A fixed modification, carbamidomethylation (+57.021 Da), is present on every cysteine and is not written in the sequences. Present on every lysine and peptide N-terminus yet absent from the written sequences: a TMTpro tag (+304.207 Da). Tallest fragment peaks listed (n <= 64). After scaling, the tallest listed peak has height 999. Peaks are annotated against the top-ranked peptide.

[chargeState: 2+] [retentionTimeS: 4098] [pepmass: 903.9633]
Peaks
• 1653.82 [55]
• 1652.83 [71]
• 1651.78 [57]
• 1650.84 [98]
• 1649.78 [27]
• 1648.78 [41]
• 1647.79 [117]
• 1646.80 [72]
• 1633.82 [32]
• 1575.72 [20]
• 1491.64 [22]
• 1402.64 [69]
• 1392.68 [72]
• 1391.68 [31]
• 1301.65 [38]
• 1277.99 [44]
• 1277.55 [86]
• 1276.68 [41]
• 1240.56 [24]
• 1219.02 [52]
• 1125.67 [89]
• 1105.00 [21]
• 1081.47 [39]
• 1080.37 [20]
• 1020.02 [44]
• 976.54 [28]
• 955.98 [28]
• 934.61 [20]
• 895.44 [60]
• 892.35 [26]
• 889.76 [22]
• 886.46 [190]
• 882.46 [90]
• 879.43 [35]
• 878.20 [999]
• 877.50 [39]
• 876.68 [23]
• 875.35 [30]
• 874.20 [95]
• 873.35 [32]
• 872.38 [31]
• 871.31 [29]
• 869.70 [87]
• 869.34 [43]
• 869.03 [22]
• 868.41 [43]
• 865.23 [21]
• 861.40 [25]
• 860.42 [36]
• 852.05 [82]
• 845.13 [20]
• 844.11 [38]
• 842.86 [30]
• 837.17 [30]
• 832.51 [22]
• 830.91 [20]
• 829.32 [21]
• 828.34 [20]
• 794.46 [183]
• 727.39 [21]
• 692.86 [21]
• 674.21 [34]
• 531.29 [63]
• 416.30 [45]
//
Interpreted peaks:
416.30: y4
531.29: y5 +D
832.51: y8 +SVD
874.20: b5
1276.68: b9
1391.68: b10 +D
875.35: b5 isotope
Assignment: TTGYFTSVDDVAAR - high
PTMs: only the fixed ones | Matched intensity: 8% | Organism: Streptomyces formicae | Measured neutral mass: 1805.912 Da | Order taken from the database: T1-F5, S7-D9, V11-R14

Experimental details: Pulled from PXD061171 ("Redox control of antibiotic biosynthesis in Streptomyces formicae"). Organism of origin: Streptomyces formicae. Recorded for this sample: material: whole-cell biomass; medium: SFM agar; time: 5 days growth. Protease for the digest: trypsin. Instrument and fragmentation method: Orbitrap Eclipse, CID. Fragment masses are of low resolution, good to about 0.5 m/z.